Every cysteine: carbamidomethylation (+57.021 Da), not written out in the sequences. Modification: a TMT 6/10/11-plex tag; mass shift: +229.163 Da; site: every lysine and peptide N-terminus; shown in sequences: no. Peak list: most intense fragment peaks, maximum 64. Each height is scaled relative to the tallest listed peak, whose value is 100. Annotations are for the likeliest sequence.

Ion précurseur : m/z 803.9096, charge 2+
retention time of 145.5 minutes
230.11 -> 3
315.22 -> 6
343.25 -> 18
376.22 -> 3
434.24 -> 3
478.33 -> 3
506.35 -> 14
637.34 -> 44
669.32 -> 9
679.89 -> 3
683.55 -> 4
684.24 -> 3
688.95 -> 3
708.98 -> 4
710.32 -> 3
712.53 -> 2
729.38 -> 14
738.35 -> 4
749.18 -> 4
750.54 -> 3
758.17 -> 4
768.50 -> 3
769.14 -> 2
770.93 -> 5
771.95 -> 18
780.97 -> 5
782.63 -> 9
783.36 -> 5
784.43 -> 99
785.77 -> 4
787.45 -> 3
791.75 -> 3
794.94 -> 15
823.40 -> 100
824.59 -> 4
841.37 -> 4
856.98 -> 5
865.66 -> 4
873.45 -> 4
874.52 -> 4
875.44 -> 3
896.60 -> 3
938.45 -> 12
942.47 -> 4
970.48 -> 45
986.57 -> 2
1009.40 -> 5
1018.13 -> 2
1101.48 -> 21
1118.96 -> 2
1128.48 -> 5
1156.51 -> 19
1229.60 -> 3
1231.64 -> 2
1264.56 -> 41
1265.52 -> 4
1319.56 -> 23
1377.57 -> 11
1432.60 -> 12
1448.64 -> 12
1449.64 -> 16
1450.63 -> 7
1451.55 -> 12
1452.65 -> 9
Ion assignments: a1 = 315.22 | b1 = 343.25 | y3-NH3 = 434.24 | a2 = 478.33 | b2 = 506.35 | y4 = 637.34 | b3 = 669.32 | b4 = 784.43 | precursor-H2O++ = 794.94 | y6 = 823.40 | y6 isotope = 824.59 | b5 = 841.37 | y7 = 938.45 | a6 = 942.47 | b6 = 970.48 | y8 = 1101.48 | b7 = 1156.51 | y9 = 1264.56 | y9 isotope = 1265.52 | b8 = 1319.56 | b9 = 1432.60
Sequences that fit:
1. LYYDGEWYIR | near certain
Modified residues: only the fixed ones | Molecular formula: C75[13C]4H108N15[15N]O20 | Theoretical neutral mass: 1605.8030 Da | Mass error: +1.0 ppm | Matched intensity: 69% | Bond coverage: 9 of 9 | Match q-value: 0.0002 | Taxon: Homo sapiens | Measured neutral mass: 1605.805 Da | Stretches of unproven order: none

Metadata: Organism of origin: Homo sapiens. Experimental condition: run type: fraction series; strain: Jurkat; material: cells; health: T-cell acute lymphoblastic leukemia cell line; time: 4 hours; tmt channels: vehicle (DMSO) x3, ALV1 1 µM, ALV2 1 µM; fraction: 5. Digestion of the proteins employed trypsin. Instrument and fragmentation method: Orbitrap Fusion Lumos, CID. Fragments were measured at unit resolution, so match them within 0.5 m/z.